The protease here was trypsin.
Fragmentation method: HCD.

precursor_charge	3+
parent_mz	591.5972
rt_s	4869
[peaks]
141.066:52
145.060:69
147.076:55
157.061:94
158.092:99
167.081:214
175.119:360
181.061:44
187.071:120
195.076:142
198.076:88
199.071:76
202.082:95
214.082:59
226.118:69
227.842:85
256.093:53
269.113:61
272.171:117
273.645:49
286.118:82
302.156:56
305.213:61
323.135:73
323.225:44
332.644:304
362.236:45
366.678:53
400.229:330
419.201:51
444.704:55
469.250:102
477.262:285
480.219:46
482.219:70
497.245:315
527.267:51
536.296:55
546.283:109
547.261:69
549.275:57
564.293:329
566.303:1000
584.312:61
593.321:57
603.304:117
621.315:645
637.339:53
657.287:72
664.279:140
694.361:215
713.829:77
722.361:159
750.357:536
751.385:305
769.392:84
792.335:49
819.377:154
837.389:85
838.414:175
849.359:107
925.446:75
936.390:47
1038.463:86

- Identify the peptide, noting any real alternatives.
  [+304.2071]-GDSGESSGGAPS[+79.9663]PQR
Conf.: confident

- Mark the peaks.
  internal SG at 145.060, y1-NH3 at 158.092, y1 at 175.119, internal GE at 187.071, internal SGG at 202.082, internal PQ at 226.118, intact tag at 305.213, y5 2+ at 332.644, b1 at 362.236, y3 at 400.229, y4-H3PO4 at 469.250, b2 at 477.262, a3 at 536.296, b3-H2O at 546.283, b3 at 564.293, y5-H3PO4 at 566.303, a4 at 593.321, b4-H2O at 603.304, b4 at 621.315, y6-H3PO4 at 637.339, y14-H3PO4 2+ at 657.287, y5 at 664.279, y7-H3PO4 at 694.361, a5 at 722.361, b5 at 750.357, y8-H3PO4 at 751.385, y7 at 792.335, b6-H2O at 819.377, b6 at 837.389, y9-H3PO4 at 838.414, y8 at 849.359, y10-H3PO4 at 925.446, y9 at 936.390, b9 at 1038.463